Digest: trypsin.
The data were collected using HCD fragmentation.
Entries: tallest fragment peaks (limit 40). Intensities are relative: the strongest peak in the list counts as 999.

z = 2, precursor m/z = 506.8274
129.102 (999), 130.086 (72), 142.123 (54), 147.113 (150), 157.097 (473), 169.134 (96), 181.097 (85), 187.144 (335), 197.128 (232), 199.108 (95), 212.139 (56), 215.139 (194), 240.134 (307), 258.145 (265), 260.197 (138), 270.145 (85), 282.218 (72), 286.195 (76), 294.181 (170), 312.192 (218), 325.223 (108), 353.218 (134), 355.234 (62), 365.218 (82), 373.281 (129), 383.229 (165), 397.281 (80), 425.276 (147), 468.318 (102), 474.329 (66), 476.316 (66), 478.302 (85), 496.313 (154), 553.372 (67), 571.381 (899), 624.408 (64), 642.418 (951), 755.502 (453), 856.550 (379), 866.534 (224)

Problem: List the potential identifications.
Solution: [Carbamyl]-LTIAPTLLK
Assignment confidence: 90%
Next best: -

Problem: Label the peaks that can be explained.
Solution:
129.102,a1
130.086,y1-NH3
147.113,y1
157.097,b1
181.097,PT-H2O internal
187.144,TI-CO internal
197.128,TI-H2O internal
199.108,PT internal
215.139,TI internal
240.134,b2-H2O
258.145,b2
260.197,y2
270.145,APT internal
286.195,y5^2+
294.181,PTL-H2O internal
312.192,PTL internal
353.218,b3-H2O
373.281,y3
383.229,TIAP internal
425.276,PTLL internal
474.329,y4
553.372,y5-H2O
571.381,y5
624.408,y6-H2O
642.418,y6
755.502,y7
856.550,y8
866.534,b8

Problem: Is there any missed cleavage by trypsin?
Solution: There are none.